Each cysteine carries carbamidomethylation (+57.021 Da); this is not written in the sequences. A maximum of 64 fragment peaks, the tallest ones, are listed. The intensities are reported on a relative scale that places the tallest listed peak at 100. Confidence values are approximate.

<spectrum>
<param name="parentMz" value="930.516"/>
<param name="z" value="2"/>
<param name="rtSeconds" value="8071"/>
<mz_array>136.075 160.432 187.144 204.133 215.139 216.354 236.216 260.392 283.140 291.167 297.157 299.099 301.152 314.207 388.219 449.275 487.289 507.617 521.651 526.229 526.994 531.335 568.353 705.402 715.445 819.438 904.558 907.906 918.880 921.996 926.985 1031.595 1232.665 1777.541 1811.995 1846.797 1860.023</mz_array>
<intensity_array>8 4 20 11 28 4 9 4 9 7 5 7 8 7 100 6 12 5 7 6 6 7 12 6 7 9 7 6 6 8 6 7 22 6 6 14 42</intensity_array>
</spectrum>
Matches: {"TLVNSISNLVNAFVPSGK": "99%"}
Modified residues: none | Theoretical neutral mass: 1859.0153 Da | Explained intensity: 67% | Cleavages seen: 10 of 17 | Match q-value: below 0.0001 | Protein: Acid ceramidase (Asah1, Q6P7S1) | Position in protein: 74-91 | Taxon: Rattus norvegicus | Measured neutral mass: 1859.017 Da | Residues the ladder does not order: T1-L2, N4-I6, S7-N8, L9-V10, A12-F13, G17-K18
Annotation:
y(4)	388.219
parent	1860.023
b(2)	215.139
y(12)	1232.665
a(2)	187.144
y(5)	487.289
y(2)	204.133
VNS-H2O internal	283.140
y(8)	819.438
parent-NH3(2+)	921.996
VNS internal	301.152
y(10)	1031.595
y(3)	291.167
b(3)	314.207
y(7)	705.402

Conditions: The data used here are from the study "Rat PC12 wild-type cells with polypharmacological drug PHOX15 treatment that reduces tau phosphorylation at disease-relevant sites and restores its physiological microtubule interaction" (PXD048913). The sample was prepared from Rattus norvegicus. NGF-differentiated PC12 cells were lysed in 8 M urea, reduced, alkylated and digested with trypsin/Lys-C; phosphopeptides were enriched with TiO2. Nano-LC on a PepMap C18 column, 180 min gradient, Q Exactive, label-free quantification. Cleaved with trypsin. Instrument used: Q Exactive.